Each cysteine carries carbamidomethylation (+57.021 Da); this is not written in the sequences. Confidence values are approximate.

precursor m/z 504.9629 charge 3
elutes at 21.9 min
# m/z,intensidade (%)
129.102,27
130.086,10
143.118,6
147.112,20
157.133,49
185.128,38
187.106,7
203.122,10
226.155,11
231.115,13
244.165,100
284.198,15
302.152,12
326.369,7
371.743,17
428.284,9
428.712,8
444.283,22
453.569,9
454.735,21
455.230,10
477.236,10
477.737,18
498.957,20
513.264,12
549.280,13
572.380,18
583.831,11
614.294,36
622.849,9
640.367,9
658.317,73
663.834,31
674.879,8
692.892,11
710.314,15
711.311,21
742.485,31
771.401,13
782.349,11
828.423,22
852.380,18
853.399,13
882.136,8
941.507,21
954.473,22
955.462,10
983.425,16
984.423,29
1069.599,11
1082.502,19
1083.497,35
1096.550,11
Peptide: IREDSGIGIKPISK (99%)
Modified residues: none; Molecular formula: C66H117N19O21; Precursor mass error: -0.2 ppm; Explained intensity: 35%; Bonds covered: 8 of 13; From protein: Isocitrate dehydrogenase [NADP] (icd2, A0A0D8FUQ2); Residues whose order the peaks leave open: I1-G6
Labelled peaks:
| m/z | ion |
|---|---|
| 129.102 | y1-H2O |
| 130.086 | y1-NH3 |
| 147.112 | y1 |
| 284.198 | internal IGI |
| 371.743 | y7 2+ |
| 428.284 | y8 2+ |
| 444.283 | y4 |
| 498.957 | precursor-H2O 3+ |
| 572.380 | y5 |
| 583.831 | b11 2+ |
| 640.367 | b12 2+ |
| 658.317 | b6 |
| 674.879 | b13-H2O 2+ |
| 742.485 | y7 |
| 771.401 | b7 |
| 828.423 | b8 |
| 941.507 | b9 |
| 1069.599 | b10 |

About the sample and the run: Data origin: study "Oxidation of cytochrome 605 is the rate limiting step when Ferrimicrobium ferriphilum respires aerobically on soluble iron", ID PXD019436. The sample was taken from Ferrimicrobium acidiphilum DSM 19497. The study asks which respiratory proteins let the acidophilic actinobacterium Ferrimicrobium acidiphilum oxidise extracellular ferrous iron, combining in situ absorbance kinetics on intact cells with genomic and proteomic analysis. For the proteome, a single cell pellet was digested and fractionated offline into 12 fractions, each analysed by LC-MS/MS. Recorded for this sample: strain: DSM 19497; material: cells. Proteins were cut into peptides with trypsin. Spectra were acquired by HCD fragmentation; the instrument was Orbitrap Fusion.